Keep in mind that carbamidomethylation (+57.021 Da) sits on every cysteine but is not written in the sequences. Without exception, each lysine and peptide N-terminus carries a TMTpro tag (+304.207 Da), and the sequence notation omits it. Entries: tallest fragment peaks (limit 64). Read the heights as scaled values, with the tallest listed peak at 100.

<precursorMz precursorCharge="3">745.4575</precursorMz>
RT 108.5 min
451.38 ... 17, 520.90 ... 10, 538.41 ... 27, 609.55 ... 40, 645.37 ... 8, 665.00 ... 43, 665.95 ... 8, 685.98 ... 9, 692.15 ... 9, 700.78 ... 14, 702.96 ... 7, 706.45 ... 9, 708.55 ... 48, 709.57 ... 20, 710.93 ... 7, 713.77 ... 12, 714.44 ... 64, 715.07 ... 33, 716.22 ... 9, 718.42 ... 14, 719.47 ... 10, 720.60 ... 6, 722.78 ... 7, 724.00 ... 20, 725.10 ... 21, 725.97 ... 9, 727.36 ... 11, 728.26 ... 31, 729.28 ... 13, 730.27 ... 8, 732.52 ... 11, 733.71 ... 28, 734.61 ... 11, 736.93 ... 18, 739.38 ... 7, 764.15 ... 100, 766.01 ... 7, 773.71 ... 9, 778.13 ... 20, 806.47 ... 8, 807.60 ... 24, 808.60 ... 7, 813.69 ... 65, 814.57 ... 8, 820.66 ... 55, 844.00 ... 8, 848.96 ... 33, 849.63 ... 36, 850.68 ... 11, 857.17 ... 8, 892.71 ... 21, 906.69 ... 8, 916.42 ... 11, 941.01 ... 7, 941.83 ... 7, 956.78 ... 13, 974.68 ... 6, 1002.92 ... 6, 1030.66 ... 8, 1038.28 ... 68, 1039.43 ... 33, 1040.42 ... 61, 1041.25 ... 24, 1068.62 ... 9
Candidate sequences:
- VKGFCQVVVASK (high)
Mods: only the fixed ones | Elemental formula: C83[13C]21H175N19[15N]6O25S | Theoretical neutral mass: 2233.3438 Da | Precursor mass error: +3.1 ppm | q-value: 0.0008 | Protein: Solute carrier family 12 member 4 (SLC12A4, Q9UP95) | Organism: Homo sapiens | Precursor neutral mass: 2233.351 Da | Residues the ladder does not order: K2-F4, C5-Q6
Peak labels:
y1 +K: 451.38
y2 +S: 538.41
y3 +A: 609.55
y4 +V: 708.55
y5 +V: 807.60
y6 +V: 906.69
y11(2+): 916.42
b4(2+): 520.90
b6(2+) +CQ: 665.00
b7(2+) +V: 714.44
b8(2+) +V: 764.15
b9(2+) +V: 813.69
b10(2+) +A: 848.96
b11(2+) +S: 892.71
y4 iso1: 709.57

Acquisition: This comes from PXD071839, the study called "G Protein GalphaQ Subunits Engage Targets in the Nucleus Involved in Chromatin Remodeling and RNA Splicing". The sample was taken from Homo sapiens. Protease used: trypsin. How were the spectra acquired? On Orbitrap Fusion, using CID. Fragment m/z values are accurate only to about 0.5.